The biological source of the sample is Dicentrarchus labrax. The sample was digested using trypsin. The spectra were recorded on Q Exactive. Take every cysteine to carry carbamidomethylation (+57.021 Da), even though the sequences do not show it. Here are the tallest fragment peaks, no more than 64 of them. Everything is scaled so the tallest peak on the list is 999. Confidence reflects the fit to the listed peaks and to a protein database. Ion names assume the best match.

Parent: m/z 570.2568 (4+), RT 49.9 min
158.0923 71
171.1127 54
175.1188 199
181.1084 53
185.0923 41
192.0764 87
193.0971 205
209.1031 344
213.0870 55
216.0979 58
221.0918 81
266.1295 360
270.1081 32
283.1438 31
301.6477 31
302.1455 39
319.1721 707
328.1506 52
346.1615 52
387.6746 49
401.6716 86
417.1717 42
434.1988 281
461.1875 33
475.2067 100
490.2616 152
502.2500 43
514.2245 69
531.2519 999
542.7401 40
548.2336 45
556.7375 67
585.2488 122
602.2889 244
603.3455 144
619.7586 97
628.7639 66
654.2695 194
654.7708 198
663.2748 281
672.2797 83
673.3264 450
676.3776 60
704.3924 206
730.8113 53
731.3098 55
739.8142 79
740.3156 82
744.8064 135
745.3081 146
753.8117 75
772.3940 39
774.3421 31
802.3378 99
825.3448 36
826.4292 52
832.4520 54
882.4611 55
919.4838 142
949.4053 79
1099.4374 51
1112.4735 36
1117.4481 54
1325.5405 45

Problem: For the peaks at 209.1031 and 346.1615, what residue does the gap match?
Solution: That is a gap of 137.0584, so it matches histidine (H) (residue mass 137.0589).

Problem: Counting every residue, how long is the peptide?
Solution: Residues: 21.

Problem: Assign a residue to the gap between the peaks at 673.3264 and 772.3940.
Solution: Delta = 99.0676; match: valine (V) (residue mass 99.0684).

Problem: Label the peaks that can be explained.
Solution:
ion	m/z
y1 +R	175.1188
y3 +GS	319.1721
y4 +D	434.1988
y5 +P	531.2519
y5^2	266.1295
y6 +A	602.2889
y6^2	301.6477
y7 +A	673.3264
y8 +V	772.3940
b2 +AH	209.1031
b3 +H	346.1615
b4 +D	461.1875
b7 +FGH	802.3378
b7^2	401.6716
b8 +F	949.4053
b8^2	475.2067
b9 +Y	1112.4735
b9^2	556.7375
b10^2 +G	585.2488
b11^2 +S	628.7639
b12^2 +S	672.2797
b13^2 +Y	753.8117
y1-17	158.0923
y3-17	302.1455
y4-17	417.1717
y5-17	514.2245
b3-18	328.1506
b11-18^2	619.7586
b12-18	1325.5405
b12-18^2	663.2748
b13-18^2	744.8064
a2	181.1084
a7	774.3421
int(VA)	171.1127
int(PD-28)	185.0923
int(YG-28)	193.0971
int(PD)	213.0870
int(YG)	221.0918
int(PDG)	270.1081
b13-18^2 M+1	745.3081

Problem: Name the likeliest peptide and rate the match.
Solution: {"AHHDFGHFYGSSYVAAPDGSR": "99%"}

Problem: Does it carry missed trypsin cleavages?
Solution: Count: 0.